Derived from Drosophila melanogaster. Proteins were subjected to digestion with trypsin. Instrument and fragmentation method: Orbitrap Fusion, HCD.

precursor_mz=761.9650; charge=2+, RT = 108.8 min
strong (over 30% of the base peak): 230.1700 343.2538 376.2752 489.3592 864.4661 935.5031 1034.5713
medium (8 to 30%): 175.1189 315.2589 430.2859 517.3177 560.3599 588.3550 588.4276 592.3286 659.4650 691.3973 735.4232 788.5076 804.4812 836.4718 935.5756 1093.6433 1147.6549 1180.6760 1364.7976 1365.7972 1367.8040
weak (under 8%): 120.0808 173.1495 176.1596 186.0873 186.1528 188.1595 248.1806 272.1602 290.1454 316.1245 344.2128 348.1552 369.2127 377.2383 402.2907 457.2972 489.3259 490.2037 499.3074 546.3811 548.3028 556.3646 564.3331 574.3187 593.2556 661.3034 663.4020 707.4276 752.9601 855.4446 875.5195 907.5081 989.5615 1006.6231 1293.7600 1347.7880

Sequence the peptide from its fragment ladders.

The precursor m/z of 761.9650 at charge 2+ translates to a neutral mass of 1521.915 Da.

Reading from the C-terminal end, the y series starts at water plus a proton (19.018):
y1 376.2752: +357.2574 = K(+229.16)
y2 489.3592: +113.0840 = L/I
y3 588.4276: +99.0684 = V
y4 659.4650: +71.0374 = A
y5 788.5076: +129.0426 = E
y6 935.5756: +147.0680 = F
y8 1093.6433: +158.0677 = possibly A + S, or G + T
y9 1180.6760: +87.0327 = S
From the last y ion to the whole peptide (MH+): 342.25 = L/I with the terminal +229.16

b series (read from the N-terminus; start 1.007, a proton):
b1 343.2538: +342.2465 = L/I with the terminal +229.16
b2 430.2859: +87.0321 = S
b3 517.3177: +87.0318 = S
b4 588.3550: +71.0373 = A
b5 735.4232: +147.0682 = F
b6 864.4661: +129.0429 = E
b7 935.5031: +71.0370 = A
b8 1034.5713: +99.0682 = V
b9 1147.6549: +113.0836 = L/I
From: last b ion; to: whole peptide (MH+ - H2O); difference: 357.26 = K(+229.16)

Match: (+229.16)-LSSAFEAVLK(+229.16), calculated mass 1521.917 Da. Telling L from I takes more than these masses.

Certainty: 0.99
Ions assigned: 230.1700 [cleaved tag]; 376.2752 [y1]; 935.5031 [b7]; 864.4661 [b6]; 489.3592 [y2]; 1034.5713 [b8]; 343.2538 [b1]; 588.3550 [b4]; 659.4650 [y4]; 315.2589 [a1]; 517.3177 [b3]; 735.4232 [b5]; 1180.6760 [y9]; 430.2859 [b2]; 588.4276 [y3]; 788.5076 [y5]; 935.5756 [y6]; 1147.6549 [b9]; 560.3599 [a4]; 836.4718 [a6]; 1093.6433 [y8]; 707.4276 [a5]; 752.9601 [precursor-H2O 2+]; 489.3259 [a3]; 120.0808 [imm F]; 402.2907 [a2]; 499.3074 [b3-H2O]; 348.1552 [AFE internal]; 907.5081 [a7]